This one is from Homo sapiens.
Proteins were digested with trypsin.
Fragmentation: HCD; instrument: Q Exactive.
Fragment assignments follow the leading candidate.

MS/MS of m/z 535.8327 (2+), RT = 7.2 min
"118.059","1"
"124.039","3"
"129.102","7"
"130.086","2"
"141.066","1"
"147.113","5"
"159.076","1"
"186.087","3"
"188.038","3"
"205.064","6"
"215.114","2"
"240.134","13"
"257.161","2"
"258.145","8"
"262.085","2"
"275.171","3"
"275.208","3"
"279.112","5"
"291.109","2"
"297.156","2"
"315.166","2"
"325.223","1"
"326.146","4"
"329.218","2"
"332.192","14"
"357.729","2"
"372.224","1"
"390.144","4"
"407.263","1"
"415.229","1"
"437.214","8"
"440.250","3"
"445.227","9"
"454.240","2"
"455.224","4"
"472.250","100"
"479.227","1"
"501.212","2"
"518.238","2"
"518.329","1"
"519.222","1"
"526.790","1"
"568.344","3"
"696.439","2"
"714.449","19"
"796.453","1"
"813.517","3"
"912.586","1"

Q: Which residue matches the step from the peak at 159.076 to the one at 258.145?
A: The two peaks differ by 99.069; this matches valine (V), residue mass 99.068.

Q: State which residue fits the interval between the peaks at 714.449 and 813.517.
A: The peaks are 99.068 apart, matching valine (V) with residue mass 99.068.

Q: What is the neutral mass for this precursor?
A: The expression (m/z − 1.00728) × 2 evaluates to 1069.651 Da.

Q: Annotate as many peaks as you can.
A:
* 147.11 = y1 +K
* 275.21 = y2 +K
* 518.33 = y4 +KD
* 714.45 = y6 +PV
* 357.73 = y6(2+)
* 813.52 = y7 +V
* 407.26 = y7(2+)
* 912.59 = y8 +V
* 159.08 = b2 +AS
* 258.15 = b3 +V
* 796.45 = b8
* 129.10 = y1-H2O
* 130.09 = y1-NH3
* 372.22 = y3-H2O
* 696.44 = y6-H2O
* 141.07 = b2-H2O
* 240.13 = b3-H2O
* 325.22 = internal PVK
* 440.25 = internal PVKD
* 568.34 = internal PVKDK

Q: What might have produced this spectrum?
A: ASVVPVKDKK
P(correct): 99%

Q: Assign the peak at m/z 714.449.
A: m/z 714.449 is assigned as y6, that is, the last 6 residues (PVKDKK), charge 1+.

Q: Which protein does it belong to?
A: Isoform 2 of ATP synthase F(0) complex subunit f, mitochondrial (ATP5MF, P56134-2), residues 2 to 11.

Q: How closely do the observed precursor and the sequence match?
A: The calculated m/z comes out at 535.8320, for an error of +1.2 ppm.